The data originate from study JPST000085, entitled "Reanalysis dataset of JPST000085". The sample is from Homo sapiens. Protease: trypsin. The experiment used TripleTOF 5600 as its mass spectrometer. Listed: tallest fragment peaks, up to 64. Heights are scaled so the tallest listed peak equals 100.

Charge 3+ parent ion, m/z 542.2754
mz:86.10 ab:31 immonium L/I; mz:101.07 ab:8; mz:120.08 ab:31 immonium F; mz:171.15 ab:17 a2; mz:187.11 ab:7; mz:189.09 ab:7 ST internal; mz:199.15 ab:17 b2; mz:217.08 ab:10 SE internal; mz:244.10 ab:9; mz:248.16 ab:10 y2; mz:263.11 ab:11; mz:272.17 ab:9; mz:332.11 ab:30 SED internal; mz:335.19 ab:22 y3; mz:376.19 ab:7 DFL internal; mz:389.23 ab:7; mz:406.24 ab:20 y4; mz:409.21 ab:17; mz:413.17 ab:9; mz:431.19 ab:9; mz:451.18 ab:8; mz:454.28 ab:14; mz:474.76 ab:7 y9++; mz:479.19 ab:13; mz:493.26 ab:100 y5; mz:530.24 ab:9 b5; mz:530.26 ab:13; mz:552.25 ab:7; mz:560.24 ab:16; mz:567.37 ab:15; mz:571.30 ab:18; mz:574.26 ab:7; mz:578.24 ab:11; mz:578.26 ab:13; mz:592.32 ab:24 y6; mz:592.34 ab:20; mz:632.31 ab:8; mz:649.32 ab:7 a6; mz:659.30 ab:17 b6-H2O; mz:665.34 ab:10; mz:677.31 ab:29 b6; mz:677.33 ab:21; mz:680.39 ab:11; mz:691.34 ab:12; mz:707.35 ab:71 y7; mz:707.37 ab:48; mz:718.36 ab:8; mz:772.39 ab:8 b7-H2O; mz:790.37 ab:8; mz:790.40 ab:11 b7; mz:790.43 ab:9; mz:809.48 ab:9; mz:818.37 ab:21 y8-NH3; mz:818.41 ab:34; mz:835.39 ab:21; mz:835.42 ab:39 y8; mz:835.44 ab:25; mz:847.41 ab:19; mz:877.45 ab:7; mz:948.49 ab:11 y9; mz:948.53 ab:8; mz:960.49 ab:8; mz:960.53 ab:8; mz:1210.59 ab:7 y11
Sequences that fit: {"VVSEDFLQDVSASTK": "99%"}
Formula: C70H113N17O27 | Calculated monoisotopic mass: 1623.7992 Da | Matched intensity: 52% | Cleavages seen: 11 of 14 | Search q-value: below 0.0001 | Protein: Poly [ADP-ribose] polymerase 1 (PARP1, P09874) | Position in protein: 453-467 | Species: Homo sapiens